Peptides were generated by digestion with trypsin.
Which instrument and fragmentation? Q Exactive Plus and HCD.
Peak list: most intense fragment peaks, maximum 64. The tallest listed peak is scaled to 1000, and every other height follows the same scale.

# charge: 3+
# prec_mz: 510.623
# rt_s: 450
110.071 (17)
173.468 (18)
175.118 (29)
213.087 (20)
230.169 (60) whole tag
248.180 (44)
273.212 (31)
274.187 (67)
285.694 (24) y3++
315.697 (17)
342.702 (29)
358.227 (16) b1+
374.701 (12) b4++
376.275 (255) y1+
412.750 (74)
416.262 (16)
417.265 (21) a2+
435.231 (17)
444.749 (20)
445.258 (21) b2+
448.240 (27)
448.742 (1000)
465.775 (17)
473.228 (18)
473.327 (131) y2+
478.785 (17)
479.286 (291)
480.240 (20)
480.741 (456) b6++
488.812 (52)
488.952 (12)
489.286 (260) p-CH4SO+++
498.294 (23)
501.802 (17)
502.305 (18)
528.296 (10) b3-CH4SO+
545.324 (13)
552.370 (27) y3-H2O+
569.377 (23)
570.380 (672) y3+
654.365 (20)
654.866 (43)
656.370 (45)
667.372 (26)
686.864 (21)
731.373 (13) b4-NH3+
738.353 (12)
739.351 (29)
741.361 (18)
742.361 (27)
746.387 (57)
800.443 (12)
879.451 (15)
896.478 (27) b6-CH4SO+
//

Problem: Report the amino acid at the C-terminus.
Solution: Residue: lysine (K).

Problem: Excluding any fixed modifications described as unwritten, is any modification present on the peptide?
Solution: Yes: a TMT 6/10/11-plex tag on the N-terminus, oxidation on M3 and a TMT 6/10/11-plex tag on K9.

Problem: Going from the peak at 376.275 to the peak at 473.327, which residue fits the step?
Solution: With a residue mass of 97.053, proline (P) matches the gap of 97.052.

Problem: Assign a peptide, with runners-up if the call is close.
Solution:
1. [TMT6plex]-QSM[Oxidation]RPDPPK[TMT6plex] | 0.99

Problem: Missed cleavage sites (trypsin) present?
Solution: The peptide contains none.

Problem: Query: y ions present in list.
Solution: y1, y2 and y3.

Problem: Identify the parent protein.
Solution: Translation initiation factor 4B-like protein (CTHT_0026950, G0S6U9, Chaetomium thermophilum), residues 275 to 283.

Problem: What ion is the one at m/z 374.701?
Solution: Identity of m/z 374.701: b4++ - the first 4 residues (QSMR), charge 2+.